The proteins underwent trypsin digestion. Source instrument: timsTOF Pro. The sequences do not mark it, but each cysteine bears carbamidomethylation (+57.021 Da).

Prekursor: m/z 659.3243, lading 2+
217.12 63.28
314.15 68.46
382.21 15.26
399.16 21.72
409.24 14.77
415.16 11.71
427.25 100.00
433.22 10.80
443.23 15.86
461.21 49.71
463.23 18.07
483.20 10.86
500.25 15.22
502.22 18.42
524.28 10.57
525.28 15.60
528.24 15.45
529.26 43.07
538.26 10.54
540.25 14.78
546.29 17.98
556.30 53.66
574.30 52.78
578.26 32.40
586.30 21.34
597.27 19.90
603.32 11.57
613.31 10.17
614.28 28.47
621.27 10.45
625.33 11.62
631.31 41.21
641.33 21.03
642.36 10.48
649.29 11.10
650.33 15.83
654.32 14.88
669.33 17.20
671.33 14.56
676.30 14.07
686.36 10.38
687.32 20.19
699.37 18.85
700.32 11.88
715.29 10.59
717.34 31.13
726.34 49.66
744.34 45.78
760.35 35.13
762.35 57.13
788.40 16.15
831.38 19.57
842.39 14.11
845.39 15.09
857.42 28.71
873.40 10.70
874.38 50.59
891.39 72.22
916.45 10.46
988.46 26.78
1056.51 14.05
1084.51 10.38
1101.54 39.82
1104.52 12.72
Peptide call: ANQFLGMEPLPT
Estimated probability: 99%
Formula: C59H92N14O18S; Calculated monoisotopic mass: 1316.6435 Da; Share of listed intensity explained: 54%; Observed mass: 1316.634 Da; Peptide ends: one end was not made by the enzyme; Residues the ladder does not order: A1-Q3, P11-T12
Ion assignments: y2 at 217.12, b3 at 314.15, y4-H2O at 409.24, int GMEP at 415.16, y4 at 427.25, a4 at 433.22, b4 at 461.21, y5 at 556.30, b5 at 574.30, b6-H2O at 613.31, b6 at 631.31, precursor-H2O^2 at 650.33, y6-H2O at 669.33, y7-H2O at 726.34, b7-H2O at 744.34, b7 at 762.35, b8-H2O at 873.40, b8-NH3 at 874.38, b8 at 891.39, b9 at 988.46, b10-NH3 at 1084.51, b10 at 1101.54